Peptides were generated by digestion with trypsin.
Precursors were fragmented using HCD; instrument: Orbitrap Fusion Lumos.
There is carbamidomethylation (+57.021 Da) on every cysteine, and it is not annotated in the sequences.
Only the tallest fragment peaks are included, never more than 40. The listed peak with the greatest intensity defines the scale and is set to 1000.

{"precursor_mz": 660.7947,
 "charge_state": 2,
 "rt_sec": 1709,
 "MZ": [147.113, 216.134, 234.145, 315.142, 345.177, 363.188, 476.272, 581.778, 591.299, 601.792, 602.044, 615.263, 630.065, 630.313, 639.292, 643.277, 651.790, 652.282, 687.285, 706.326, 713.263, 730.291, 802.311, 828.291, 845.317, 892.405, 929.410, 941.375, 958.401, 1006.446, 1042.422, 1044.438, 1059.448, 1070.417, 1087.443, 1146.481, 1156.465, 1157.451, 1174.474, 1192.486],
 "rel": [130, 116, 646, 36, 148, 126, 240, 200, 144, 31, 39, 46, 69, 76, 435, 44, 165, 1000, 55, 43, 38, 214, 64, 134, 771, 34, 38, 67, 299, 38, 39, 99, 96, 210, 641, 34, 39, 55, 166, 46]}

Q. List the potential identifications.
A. (carb)-DRNWDDIESK (confidence 90%)

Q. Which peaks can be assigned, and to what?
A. 147.11 = y1; 216.13 = y2-H2O; 234.15 = y2; 315.14 = b2; 345.18 = y3-H2O; 363.19 = y3; 476.27 = y4; 581.78 = y9(2+); 591.30 = y5; 615.26 = b4; 651.79 = precursor-H2O(2+); 652.28 = precursor-NH3(2+); 706.33 = y6; 713.26 = b5-NH3; 730.29 = b5; 828.29 = b6-NH3; 845.32 = b6; 892.41 = y7; 941.38 = b7-NH3; 958.40 = b7; 1006.45 = y8; 1059.45 = a8; 1070.42 = b8-NH3; 1087.44 = b8; 1146.48 = a9; 1156.47 = b9-H2O; 1157.45 = b9-NH3; 1174.47 = b9

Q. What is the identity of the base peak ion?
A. The peak at m/z 652.282 belongs to precursor-NH3(2+), i.e. the whole peptide after loss of ammonia.

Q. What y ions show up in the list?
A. y1, y2, y3, y4, y5, y6, y7, y8 and y9.

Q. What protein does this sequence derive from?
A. Centrosomal protein of 170 kDa (CEP170, Q5SW79, Homo sapiens), residues 1447 to 1456 (not unique: other genes encoding it, 1).

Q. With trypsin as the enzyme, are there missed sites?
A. 1, on the C-terminal side of R2.